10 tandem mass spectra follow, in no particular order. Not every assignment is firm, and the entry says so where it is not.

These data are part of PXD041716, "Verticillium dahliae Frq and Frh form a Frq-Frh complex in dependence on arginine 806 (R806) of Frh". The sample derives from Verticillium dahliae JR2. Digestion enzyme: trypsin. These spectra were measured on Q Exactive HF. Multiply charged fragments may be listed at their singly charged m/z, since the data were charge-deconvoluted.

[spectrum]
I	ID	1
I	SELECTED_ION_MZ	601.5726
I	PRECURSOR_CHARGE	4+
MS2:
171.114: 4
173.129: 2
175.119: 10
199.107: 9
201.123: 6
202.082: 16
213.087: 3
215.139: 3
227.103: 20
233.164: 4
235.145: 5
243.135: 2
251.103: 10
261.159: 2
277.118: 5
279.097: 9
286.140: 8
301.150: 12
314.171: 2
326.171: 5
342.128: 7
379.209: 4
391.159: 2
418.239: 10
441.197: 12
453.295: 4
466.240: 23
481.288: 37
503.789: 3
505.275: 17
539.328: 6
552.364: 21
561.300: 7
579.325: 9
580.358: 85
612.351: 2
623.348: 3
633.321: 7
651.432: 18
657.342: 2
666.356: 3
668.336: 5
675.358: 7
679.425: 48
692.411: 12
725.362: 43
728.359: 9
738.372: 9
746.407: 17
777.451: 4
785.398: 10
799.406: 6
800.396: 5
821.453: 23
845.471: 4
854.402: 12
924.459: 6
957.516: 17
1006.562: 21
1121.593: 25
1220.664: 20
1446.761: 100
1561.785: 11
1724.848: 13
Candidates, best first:
1. [Carbamidomethyl]-RGPLVVYDPEVDGKELISGFR, probability 70%
2. another sequence or form, probability 30%
Peak labels: int. IS-CO (173.129), y1 (175.119), int. PE-CO (199.107), int. IS (201.123), int. DP (213.087), int. EL-CO (215.139), int. PE (227.103), int. EL (243.135), int. YD-CO (251.103), int. YD (279.097), int. DGK (301.150), int. PEV (326.171), int. DPE (342.128), y3 (379.209), int. DPEV (441.197), a4 (453.295), y4 (466.240), b4 (481.288), y9²⁺ (503.789), a5 (552.364), y10²⁺ (561.300), y5 (579.325), b5 (580.358), a6 (651.432), y12-H2O²⁺ (666.356), y12²⁺ (675.358), b6 (679.425), y6 (692.411), y7 (821.453), b8 (957.516), y9 (1006.562), y10 (1121.593), y11 (1220.664), y13 (1446.761), y14 (1561.785), y15 (1724.848)

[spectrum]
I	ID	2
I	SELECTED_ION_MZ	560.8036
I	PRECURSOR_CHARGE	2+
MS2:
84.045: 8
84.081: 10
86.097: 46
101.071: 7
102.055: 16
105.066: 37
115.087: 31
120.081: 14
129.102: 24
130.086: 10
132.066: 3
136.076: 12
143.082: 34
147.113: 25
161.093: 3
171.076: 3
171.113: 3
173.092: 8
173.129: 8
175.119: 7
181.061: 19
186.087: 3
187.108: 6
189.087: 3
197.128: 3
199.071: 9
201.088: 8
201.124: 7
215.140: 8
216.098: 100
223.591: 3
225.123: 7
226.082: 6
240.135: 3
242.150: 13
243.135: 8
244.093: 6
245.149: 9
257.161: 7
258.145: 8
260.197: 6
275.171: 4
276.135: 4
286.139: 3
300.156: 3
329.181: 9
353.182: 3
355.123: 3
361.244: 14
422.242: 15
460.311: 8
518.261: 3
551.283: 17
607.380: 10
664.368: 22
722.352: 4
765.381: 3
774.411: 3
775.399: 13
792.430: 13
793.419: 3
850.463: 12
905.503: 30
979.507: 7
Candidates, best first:
1. SQIQIEFQK, probability 99%
Order not shown by the fragments: S1-Q2
Peak labels: imm(E-H2O) (84.045), imm(K-NH3) (84.081), imm(L/I) (86.097), imm(Q) (101.071), imm(E) (102.055), imm(F) (120.081), y1-H2O (129.102), y1-NH3 (130.086), y1 (147.113), b2-NH3 (199.071), int. IE-CO (215.140), b2 (216.098), int. IE-H2O (225.123), int. QI (242.150), int. IE (243.135), y2-H2O (257.161), y2-NH3 (258.145), y2 (275.171), int. FQ (276.135), b3 (329.181), y3 (422.242), int. QIEF (518.261), y4 (551.283), y5 (664.368), y6-H2O (774.411), y6-NH3 (775.399), y6 (792.430), y7 (905.503)

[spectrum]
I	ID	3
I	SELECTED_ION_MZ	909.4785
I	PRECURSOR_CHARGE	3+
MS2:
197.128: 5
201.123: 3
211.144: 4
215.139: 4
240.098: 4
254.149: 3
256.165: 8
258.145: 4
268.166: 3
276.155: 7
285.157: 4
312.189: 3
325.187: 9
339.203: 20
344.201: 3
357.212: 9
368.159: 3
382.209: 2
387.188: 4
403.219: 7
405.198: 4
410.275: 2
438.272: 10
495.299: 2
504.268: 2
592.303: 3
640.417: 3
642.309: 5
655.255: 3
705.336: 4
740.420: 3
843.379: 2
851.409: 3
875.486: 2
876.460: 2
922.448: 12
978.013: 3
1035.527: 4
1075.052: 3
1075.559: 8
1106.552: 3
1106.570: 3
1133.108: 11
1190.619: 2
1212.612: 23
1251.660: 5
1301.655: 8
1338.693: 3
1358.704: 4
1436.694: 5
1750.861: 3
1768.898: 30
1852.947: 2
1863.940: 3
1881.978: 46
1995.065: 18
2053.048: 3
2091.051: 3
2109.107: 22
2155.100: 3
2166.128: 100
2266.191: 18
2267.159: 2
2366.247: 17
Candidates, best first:
1. RGHSDAINALAFNPASEVLVATASADK as its M+1 isotope, probability 75%
2. another sequence or form, probability 25%
Peak labels: y6 (592.303), b8 (851.409), y9 (875.486), b9 (922.448), b10 (1035.527), b11 (1106.570), y12 (1190.619), y14 (1358.704), y22-H2O (2155.100)

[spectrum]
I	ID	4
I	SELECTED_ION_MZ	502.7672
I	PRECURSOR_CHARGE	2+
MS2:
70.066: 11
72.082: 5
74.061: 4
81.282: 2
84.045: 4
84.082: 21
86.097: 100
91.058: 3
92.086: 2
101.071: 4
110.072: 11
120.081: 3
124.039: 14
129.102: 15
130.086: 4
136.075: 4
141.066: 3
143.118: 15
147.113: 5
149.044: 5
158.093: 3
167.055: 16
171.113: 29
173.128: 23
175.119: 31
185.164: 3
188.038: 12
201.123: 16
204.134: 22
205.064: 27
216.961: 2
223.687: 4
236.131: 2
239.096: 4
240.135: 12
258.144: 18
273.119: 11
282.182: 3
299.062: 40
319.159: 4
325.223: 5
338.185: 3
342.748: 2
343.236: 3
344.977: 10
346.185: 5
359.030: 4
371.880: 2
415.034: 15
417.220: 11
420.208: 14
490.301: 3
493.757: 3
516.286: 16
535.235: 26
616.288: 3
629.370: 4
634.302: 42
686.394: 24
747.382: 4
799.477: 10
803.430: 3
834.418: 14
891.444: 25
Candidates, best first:
1. LGSLVDTDGK, probability 99%
Order not shown by the fragments: none
Peak labels: imm(V) (72.082), imm(T) (74.061), imm(K-NH3) (84.082), imm(L/I) (86.097), y1-H2O (129.102), y1-NH3 (130.086), a2 (143.118), y1 (147.113), b2 (171.113), int. SL-CO (173.128), int. SL (201.123), y2 (204.134), b3-H2O (240.135), b3 (258.144), y3 (319.159), y4 (420.208), precursor-H2O²⁺ (493.757), y5 (535.235), y6-H2O (616.288), y6 (634.302), y7 (747.382), y8 (834.418), y9 (891.444)

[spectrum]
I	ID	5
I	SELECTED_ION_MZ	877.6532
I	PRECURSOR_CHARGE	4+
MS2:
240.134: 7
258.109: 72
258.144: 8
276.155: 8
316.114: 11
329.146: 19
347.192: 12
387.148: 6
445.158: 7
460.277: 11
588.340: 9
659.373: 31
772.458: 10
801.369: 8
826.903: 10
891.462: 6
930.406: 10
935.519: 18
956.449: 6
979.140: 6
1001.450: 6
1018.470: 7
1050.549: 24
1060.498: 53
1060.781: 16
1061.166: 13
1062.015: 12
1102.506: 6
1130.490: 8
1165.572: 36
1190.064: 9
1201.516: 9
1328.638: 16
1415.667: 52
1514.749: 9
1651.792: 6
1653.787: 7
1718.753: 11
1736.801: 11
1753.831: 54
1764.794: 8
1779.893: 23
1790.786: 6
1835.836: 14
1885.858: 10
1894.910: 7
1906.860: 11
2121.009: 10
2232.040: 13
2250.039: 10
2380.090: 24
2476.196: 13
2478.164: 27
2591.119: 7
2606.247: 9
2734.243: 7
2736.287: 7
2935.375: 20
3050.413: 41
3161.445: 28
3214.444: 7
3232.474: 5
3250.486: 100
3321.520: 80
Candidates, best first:
1. DAAAEDAEEKVEEPEDKHVSYN[Deamidated]DYLAQLAEK, probability 99%
Order not shown by the fragments: D1-A2, A7-E9, P14-E15, E30-K31
Peak labels: b3 (258.109), y2-H2O (258.144), y2 (276.155), int. AED (316.114), b4 (329.146), y3 (347.192), int. EDAE (445.158), y4 (460.277), y5 (588.340), y6 (659.373), y7 (772.458), y8 (935.519), y25³⁺ (979.140), y9 (1050.549), y27³⁺ (1060.498), y10 (1165.572), y20²⁺ (1190.064), y11 (1328.638), y12 (1415.667), y13 (1514.749), y14 (1651.792), y15 (1779.893), y16 (1894.910), y18 (2121.009), y19-H2O (2232.040), y19 (2250.039), y21 (2478.164), y22 (2606.247), y25 (2935.375), y26 (3050.413), b28 (3161.445), b29-H2O (3214.444), b29 (3232.474), y28 (3250.486), y29 (3321.520)

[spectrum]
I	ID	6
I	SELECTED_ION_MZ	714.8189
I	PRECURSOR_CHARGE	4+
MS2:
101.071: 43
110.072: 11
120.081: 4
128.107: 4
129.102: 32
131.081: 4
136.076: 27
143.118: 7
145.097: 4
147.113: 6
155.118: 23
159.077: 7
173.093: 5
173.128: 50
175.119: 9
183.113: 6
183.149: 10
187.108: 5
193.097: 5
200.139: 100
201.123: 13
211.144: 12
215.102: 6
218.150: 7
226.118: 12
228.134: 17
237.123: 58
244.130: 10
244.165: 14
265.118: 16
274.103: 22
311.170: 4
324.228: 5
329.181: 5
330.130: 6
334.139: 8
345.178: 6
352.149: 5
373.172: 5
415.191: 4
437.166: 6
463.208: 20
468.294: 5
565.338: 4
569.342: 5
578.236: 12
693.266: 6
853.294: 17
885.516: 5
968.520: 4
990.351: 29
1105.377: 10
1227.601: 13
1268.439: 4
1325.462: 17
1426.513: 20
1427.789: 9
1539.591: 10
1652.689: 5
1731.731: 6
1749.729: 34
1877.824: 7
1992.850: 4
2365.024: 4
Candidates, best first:
1. [Carbamidomethyl]-AVTYSADVDKPLLTGYDHC[Carbamidomethyl]DDC[Carbamidomethyl]QR, probability 70%
2. another sequence or form, probability 30%
Peak labels: a1 (101.071), imm(H) (110.072), int. SA-CO (131.081), imm(Y) (136.076), int. SA (159.077), int. VT-CO (173.128), y1 (175.119), int. VT-H2O (183.113), int. PL-CO (183.149), int. DV-CO (187.108), a2 (200.139), int. VT (201.123), int. PL (211.144), int. DV (215.102), b2 (228.134), int. TY-CO (237.123), int. DK (244.130), int. TY (265.118), int. SAD (274.103), b3-H2O (311.170), int. PLL (324.228), b3 (329.181), int. DVD (330.130), int. TYS-H2O (334.139), int. TYS (352.149), int. SADV (373.172), int. YSAD (437.166), y3 (463.208), y4 (578.236), y5 (693.266), y6 (853.294), y7 (990.351), y8 (1105.377), y9 (1268.439), y10 (1325.462), y11 (1426.513), y12 (1539.591), y13 (1652.689), y14-H2O (1731.731), y14 (1749.729), y15 (1877.824), y16 (1992.850), y20 (2365.024)

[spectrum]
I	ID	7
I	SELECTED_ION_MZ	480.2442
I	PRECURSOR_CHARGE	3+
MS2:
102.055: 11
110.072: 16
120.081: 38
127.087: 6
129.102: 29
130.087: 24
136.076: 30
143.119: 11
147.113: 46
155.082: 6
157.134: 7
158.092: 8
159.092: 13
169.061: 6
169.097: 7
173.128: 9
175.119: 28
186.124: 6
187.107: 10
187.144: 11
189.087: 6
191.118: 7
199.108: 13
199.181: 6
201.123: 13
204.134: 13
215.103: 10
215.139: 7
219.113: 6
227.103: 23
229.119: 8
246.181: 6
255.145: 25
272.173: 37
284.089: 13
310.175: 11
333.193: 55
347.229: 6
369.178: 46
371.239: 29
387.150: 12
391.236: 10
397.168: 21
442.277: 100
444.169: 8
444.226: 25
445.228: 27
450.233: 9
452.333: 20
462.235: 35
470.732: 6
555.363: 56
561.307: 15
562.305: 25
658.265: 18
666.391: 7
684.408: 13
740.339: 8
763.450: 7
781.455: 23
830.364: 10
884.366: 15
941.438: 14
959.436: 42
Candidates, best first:
1. VDGPSSDPELAVPR, probability 99%
Order not shown by the fragments: V1-D2, G3-P4, S5-D7
Peak labels: imm(E) (102.055), y1-NH3 (158.092), y1 (175.119), y3²⁺ (186.124), a2 (187.107), b2 (215.103), y2-NH3 (255.145), y2 (272.173), b4 (369.178), y3 (371.239), int. PSSD (387.150), y7²⁺ (391.236), y4 (442.277), y5 (555.363), b7 (658.265), y6-H2O (666.391), y6 (684.408), y7-H2O (763.450), y7 (781.455), b9 (884.366)

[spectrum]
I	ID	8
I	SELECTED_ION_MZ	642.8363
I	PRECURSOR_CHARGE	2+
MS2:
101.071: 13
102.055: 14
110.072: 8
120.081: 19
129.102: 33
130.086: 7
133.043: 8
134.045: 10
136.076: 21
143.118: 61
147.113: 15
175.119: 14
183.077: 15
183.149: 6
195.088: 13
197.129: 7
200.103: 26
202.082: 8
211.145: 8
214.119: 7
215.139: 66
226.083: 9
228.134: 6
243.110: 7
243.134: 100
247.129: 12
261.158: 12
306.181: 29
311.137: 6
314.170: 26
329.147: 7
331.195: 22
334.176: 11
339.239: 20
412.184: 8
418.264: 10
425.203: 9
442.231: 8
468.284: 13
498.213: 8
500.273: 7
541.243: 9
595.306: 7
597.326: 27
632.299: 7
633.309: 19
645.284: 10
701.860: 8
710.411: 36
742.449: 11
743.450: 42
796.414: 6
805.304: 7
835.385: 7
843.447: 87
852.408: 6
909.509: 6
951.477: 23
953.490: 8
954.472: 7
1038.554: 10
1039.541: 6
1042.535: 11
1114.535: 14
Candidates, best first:
1. LEAQPLKEELD, probability 99%
Order not shown by the fragments: L1-E2, P5-L6, K7-E8
Peak labels: imm(Q) (101.071), imm(E) (102.055), y1 (134.045), a2 (215.139), b2 (243.134), y2 (247.129), int. EAQ-H2O (311.137), b3 (314.170), int. EAQ (329.147), int. PLK (339.239), b4-NH3 (425.203), b4 (442.231), int. PLKE (468.284), int. LKEE (500.273), int. PLKEE (597.326), y5 (633.309), int. PLKEEL (710.411), y7 (843.447), b8 (909.509), y8-H2O (953.490), y8-NH3 (954.472), b9 (1038.554), y9 (1042.535)

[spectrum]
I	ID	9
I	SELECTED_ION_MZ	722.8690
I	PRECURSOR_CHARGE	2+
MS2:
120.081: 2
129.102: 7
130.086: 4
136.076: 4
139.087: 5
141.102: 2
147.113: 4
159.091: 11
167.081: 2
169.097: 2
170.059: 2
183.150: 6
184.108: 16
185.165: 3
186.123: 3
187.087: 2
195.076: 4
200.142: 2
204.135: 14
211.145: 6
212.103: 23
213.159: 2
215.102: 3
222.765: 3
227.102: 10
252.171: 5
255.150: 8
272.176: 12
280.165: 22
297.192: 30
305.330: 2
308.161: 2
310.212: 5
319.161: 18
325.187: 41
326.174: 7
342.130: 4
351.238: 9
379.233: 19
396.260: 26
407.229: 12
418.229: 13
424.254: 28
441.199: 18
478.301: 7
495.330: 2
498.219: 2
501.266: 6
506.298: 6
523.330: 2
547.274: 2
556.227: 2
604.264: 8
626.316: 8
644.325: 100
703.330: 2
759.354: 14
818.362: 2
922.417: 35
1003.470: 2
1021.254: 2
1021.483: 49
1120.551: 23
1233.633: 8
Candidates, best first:
1. [Carbamidomethyl]-GPLVVYDPEVDGK, probability 50%
2. another sequence or form, probability 50%
Peak labels: y1-H2O (129.102), y1-NH3 (130.086), imm(Y) (136.076), y1 (147.113), int. PL-CO (183.150), a2 (184.108), int. LV-CO (185.165), y2-H2O (186.123), y2 (204.135), int. PL (211.145), b2 (212.103), int. LV (213.159), int. VD (215.102), int. PE (227.102), a3 (297.192), int. PEV-H2O (308.161), int. PLV (310.212), y3 (319.161), b3 (325.187), int. PEV (326.174), int. DPE (342.130), a4 (396.260), y4 (418.229), b4 (424.254), int. DPEV (441.199), a5 (495.330), int. PEVDG (498.219), b5 (523.330), y5 (547.274), y6-H2O (626.316), y6 (644.325), y7 (759.354), y8 (922.417), y9-H2O (1003.470), y9 (1021.483), y10 (1120.551), y11 (1233.633)

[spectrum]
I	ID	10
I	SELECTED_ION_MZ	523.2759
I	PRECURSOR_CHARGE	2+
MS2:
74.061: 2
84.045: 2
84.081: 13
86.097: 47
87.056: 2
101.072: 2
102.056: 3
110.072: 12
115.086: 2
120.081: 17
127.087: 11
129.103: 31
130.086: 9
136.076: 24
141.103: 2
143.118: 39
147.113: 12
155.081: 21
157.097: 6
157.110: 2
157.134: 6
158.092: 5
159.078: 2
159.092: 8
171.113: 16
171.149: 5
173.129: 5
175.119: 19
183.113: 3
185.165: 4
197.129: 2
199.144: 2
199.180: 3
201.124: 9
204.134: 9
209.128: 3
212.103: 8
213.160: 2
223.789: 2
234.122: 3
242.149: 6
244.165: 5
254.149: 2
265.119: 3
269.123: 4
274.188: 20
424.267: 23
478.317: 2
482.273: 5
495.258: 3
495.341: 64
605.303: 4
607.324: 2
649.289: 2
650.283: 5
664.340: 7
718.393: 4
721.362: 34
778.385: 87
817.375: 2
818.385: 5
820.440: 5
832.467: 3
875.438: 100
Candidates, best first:
1. GLPGGGGFEVR, probability 99%
Order not shown by the fragments: G1-L2, G7-E9
Peak labels: imm(E-H2O) (84.045), imm(L/I) (86.097), imm(E) (102.056), imm(F) (120.081), int. PG-CO (127.087), a2 (143.118), int. PG (155.081), y1-H2O (157.110), y1-NH3 (158.092), b2 (171.113), y1 (175.119), int. PGG (212.103), int. PGGG (269.123), y2 (274.188), y5 (607.324), y6 (664.340), y7 (721.362), y8 (778.385), y9 (875.438)